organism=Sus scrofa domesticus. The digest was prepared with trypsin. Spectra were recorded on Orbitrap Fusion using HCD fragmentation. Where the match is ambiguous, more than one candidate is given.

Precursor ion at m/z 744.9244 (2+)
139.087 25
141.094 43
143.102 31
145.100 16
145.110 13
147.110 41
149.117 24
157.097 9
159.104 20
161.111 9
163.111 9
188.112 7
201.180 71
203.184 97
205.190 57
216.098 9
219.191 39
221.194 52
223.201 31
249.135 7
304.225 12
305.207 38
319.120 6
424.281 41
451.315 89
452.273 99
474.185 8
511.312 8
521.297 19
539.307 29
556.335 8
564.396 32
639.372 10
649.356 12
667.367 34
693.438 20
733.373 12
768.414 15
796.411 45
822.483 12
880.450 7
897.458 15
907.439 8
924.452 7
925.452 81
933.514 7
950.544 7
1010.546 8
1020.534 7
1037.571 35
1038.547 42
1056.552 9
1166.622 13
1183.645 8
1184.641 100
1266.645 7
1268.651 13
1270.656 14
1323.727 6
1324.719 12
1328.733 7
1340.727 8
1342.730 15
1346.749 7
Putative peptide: (itraq8)-FSQEEIK(itraq8)
Match confidence: 0.98
Modified residues: an iTRAQ 8-plex tag on the N-terminus and an iTRAQ 8-plex tag on K7
Calculated mass: 1487.8445 Da
Intensity explained: 42%
Precursor neutral mass: 1487.834 Da
Residues the ladder does not order: none
Fragment ions: [(451.315, "y1"), (564.396, "y2"), (693.438, "y3"), (822.483, "y4"), (950.544, "y5"), (1037.571, "y6"), (452.273, "b1"), (539.307, "b2"), (667.367, "b3"), (796.411, "b4"), (925.452, "b5"), (1038.547, "b6"), (933.514, "y5-NH3"), (521.297, "b2-H2O"), (649.356, "b3-H2O"), (907.439, "b5-H2O"), (1020.534, "b6-H2O"), (424.281, "a1"), (511.312, "a2"), (639.372, "a3"), (768.414, "a4"), (897.458, "a5"), (1010.546, "a6")]